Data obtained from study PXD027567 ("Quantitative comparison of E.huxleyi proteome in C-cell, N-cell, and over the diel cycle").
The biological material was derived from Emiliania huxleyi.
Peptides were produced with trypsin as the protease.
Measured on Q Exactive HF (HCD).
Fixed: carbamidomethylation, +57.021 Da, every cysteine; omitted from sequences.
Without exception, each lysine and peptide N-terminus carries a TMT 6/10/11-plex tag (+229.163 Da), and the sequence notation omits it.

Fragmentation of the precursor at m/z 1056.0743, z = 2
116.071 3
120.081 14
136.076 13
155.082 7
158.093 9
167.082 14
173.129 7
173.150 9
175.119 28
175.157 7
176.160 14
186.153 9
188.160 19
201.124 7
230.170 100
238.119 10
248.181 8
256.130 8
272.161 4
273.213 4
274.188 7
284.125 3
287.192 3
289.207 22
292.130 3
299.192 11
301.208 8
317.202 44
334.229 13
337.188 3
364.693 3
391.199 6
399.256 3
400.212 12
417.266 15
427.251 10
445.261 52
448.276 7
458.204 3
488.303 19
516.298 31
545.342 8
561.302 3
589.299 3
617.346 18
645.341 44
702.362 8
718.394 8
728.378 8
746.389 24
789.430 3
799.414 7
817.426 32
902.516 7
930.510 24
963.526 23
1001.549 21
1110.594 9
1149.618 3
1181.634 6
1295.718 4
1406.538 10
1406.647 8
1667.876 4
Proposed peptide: SQAETALAFPSAYGLTVR
Confidence in the match: 0.99
Mods: only the fixed ones
Formula: C92[13C]4H152N23[15N]O29
Precursor error: +3.7 ppm
Share of listed intensity explained: 76%
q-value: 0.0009
Measured neutral mass: 2110.134 Da
Order taken from the database: P10-Y13, G14-T16
Peak assignments:
  230.170 cleaved tag
  445.261 b2
  645.341 b4
  317.202 b1
  817.426 b6
  516.298 b3
  175.119 y1
  930.510 b7
  746.389 b5
  963.526 y9
  289.207 a1
  1001.549 b8
  488.303 a3
  617.346 a4
  417.266 a2
  120.081 imm F
  136.076 imm Y
  427.251 b2-H2O
  238.119 internal PSA-H2O
  1110.594 y10
  158.093 y1-NH3
  728.378 b5-H2O
  256.130 internal PSA
  545.342 y5
  718.394 a5
  173.129 internal TV-CO
  274.188 y2
  799.414 b6-H2O
  902.516 a7
  201.124 internal TV
  1181.634 y11
  272.161 internal GLT
  789.430 a6
  292.130 internal AYG
  589.299 internal PSAYGL